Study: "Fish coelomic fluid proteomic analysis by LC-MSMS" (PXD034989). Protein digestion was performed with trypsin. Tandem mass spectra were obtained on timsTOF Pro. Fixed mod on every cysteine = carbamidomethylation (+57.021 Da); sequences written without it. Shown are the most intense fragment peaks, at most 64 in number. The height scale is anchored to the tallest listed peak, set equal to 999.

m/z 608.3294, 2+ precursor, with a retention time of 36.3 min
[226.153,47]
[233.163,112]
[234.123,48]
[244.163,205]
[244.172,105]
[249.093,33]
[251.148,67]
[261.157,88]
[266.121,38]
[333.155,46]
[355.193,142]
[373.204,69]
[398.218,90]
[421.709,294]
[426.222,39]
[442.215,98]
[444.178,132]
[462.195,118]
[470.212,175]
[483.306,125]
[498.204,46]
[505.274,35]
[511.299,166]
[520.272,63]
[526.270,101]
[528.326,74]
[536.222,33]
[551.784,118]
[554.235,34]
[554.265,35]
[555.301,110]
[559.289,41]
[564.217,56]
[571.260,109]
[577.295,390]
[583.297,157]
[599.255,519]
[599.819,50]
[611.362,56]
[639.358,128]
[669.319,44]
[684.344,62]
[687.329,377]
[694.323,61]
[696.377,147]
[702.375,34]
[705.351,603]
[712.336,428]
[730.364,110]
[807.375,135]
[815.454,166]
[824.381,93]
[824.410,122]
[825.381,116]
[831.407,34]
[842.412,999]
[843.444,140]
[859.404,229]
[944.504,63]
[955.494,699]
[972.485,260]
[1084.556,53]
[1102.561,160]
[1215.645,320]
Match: IFLHQGFEPK
Assignment confidence: near certain
Could also be: -
Modified residues: none
Elemental formula: C59H86N14O14
Theoretical neutral mass: 1214.6448 Da
Mass error: -0.4 ppm
Assigned peaks:
842.412: y7
955.494: y8
705.351: y6
577.295: y5
1215.645: p
421.709: y7²⁺
972.485: b8
244.163: y2
470.212: int(HQGF)
511.299: b4
815.454: a7
1102.561: y9
696.377: b6
355.193: y3-H2O
843.444: b7
639.358: b5
483.306: a4
551.784: y9²⁺
462.195: int(QGFE)
825.381: y7-NH3
233.163: a2
526.270: b9-H2O²⁺
398.218: int(FLH)
261.157: b2
373.204: y3
251.148: int(LH)
520.272: y4
611.362: a5
1084.556: y9-H2O
599.819: p-NH3²⁺
226.153: y2-H2O
333.155: int(QGF)
559.289: y5-H2O
266.121: int(HQ)